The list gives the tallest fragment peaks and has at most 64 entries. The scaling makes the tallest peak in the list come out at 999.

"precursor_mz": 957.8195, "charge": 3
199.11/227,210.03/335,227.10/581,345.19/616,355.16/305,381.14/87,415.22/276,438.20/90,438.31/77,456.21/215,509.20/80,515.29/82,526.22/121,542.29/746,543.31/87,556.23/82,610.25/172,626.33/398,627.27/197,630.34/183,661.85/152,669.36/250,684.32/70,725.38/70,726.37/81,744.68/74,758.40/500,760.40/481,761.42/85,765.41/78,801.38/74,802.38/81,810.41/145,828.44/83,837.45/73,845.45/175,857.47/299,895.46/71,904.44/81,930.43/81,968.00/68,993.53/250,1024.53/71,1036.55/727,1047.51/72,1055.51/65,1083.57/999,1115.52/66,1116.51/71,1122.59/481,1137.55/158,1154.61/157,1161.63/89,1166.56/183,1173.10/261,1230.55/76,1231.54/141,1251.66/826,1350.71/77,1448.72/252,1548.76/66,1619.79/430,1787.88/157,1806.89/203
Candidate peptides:
  GNPEQTPVLKPEEEAPAPEVGASKPEGI with an M+1 precursor - 0.90
Matched intensity: 64%
Bond coverage: 16 of 27
Source protein: Vitronectin (VTN, P04004)
Residues: 108-135
Residues whose order the peaks leave open: G1-Q5, P7-V8, P18-E19, G21-A22, P25-I28
Fragment assignments: {"1083.57": "y11+", "1251.66": "y13+", "542.29": "y11++", "227.10": "internal-PE", "758.40": "y8+", "1122.59": "y22++", "1619.79": "b15+", "626.33": "y13++", "355.16": "internal-PEQ", "857.47": "y9+", "415.22": "y4+", "1173.10": "y23++", "199.11": "internal-TP", "456.21": "internal-PEQT", "1806.89": "y18+", "627.27": "b6+", "630.34": "y6+", "610.25": "b6-NH3+", "1787.88": "b17+", "1154.61": "y12+", "661.85": "y14++", "810.41": "b15++", "526.22": "b5+", "1161.63": "b11+", "543.31": "y5+", "381.14": "b4-NH3+", "556.23": "internal-PEEEA", "726.37": "y15++", "509.20": "b5-NH3+", "438.31": "internal-PVLK", "801.38": "b15-H2O++", "1024.53": "y20++", "968.00": "y19++", "1548.76": "b14+"}

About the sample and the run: Sample origin: Homo sapiens. Experimental condition: material: lung tissue; clinical group: adjacent non-malignant lung tissue; method: nanoLC-MS/MS, Q Exactive Plus, data-dependent, label-free. Tandem mass spectra were obtained by HCD.